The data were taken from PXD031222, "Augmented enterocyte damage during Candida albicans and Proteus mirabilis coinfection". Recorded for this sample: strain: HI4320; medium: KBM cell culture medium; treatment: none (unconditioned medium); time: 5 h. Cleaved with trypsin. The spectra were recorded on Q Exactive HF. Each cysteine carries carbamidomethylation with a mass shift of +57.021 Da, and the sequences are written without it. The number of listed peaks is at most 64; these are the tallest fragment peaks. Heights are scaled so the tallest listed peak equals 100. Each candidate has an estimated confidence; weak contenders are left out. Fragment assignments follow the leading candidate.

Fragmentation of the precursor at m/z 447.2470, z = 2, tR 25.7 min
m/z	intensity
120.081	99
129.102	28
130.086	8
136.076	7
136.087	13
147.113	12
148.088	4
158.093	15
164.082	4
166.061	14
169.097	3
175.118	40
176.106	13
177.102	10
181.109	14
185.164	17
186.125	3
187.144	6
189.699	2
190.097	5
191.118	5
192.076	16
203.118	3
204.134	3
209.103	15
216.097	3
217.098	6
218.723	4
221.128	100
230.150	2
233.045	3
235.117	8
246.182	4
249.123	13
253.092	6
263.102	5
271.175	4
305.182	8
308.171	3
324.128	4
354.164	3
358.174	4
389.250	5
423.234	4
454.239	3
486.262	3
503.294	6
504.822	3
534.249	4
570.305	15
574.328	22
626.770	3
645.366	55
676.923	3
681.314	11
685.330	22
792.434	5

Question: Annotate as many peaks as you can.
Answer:
- 175.118: y1 +R
- 389.250: y3 +TI
- 503.294: y4 +N
- 574.328: y5 +A
- 645.366: y6 +A
- 792.434: y7 +F
- 249.123: b2 +TF
- 158.093: y1-17
- 271.175: y2-17
- 486.262: y4-17
- 221.128: a2
- 216.097: internal NT
- 358.174: internal AANT
- 120.081: Imm-F

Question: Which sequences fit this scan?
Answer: TFAANTIR
ID confidence: 0.99
Likely also present: AHDFTFR [z=2] - b2 209.103, b3 324.128, y3 423.234, y4 570.305, y5 685.330